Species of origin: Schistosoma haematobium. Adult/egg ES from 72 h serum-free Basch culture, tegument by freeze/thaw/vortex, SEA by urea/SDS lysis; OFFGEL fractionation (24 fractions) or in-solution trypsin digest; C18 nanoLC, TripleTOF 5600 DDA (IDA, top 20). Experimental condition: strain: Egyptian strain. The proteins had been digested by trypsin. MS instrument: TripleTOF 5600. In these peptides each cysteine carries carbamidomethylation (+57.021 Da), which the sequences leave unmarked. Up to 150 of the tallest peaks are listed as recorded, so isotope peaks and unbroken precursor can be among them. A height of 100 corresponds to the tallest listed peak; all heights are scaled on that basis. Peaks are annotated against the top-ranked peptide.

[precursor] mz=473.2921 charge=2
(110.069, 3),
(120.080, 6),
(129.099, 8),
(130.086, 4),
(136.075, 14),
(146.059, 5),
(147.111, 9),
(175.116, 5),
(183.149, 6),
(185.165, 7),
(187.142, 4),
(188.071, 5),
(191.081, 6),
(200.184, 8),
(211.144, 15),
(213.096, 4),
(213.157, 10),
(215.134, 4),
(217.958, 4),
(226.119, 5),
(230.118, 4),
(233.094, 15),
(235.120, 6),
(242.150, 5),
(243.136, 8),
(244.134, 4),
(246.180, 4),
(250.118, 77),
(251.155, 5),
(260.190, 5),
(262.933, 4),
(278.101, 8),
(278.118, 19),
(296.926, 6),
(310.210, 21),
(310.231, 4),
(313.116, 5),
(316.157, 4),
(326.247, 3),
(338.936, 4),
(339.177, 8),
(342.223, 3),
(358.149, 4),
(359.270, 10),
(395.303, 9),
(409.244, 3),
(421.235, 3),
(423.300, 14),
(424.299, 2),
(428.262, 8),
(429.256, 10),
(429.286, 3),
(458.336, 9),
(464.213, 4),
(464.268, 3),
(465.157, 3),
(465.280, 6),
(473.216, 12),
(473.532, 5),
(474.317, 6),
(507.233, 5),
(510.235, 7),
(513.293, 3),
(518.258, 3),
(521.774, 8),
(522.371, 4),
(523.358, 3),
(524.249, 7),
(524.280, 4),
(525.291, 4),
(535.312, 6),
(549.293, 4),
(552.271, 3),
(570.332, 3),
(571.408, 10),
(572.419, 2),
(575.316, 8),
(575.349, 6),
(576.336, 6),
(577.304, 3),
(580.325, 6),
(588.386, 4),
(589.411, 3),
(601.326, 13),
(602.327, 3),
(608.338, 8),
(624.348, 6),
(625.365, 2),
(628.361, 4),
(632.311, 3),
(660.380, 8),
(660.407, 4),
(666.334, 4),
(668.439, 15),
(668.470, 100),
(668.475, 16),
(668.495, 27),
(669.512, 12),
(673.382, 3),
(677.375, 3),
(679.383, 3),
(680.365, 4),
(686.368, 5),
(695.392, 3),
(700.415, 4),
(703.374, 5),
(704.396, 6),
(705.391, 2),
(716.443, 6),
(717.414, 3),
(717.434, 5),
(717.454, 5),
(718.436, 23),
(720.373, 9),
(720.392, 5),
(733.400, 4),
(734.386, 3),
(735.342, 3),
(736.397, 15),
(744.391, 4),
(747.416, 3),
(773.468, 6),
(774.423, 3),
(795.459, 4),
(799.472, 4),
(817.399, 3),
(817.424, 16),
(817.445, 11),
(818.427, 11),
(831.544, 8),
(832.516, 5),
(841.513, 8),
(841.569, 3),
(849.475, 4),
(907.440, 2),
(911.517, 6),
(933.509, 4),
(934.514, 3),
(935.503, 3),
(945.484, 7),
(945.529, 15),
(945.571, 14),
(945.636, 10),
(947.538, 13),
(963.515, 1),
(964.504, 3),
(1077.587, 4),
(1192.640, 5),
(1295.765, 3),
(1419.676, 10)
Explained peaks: 147.11 y1, 246.18 y2, 359.27 y3, 458.34 y4, 571.41 y5, 668.47 y6, 831.54 y7, 278.12 b2, 700.42 b6, 799.47 b7, 130.09 y1-NH3, 250.12 a2, 326.25 LVI internal, 423.30 PLVI internal, 522.37 PLVIV internal, 136.08 imm Y, 424.30 PLVI internal 13C
Best hit: NYPLVIVK
Match confidence: 0.99
Monoisotopic mass: 944.5695 Da | Precursor mass error: +0.2 ppm | Intensity explained: 26% | Bond coverage: 7 of 7 | Observed mass: 944.570 Da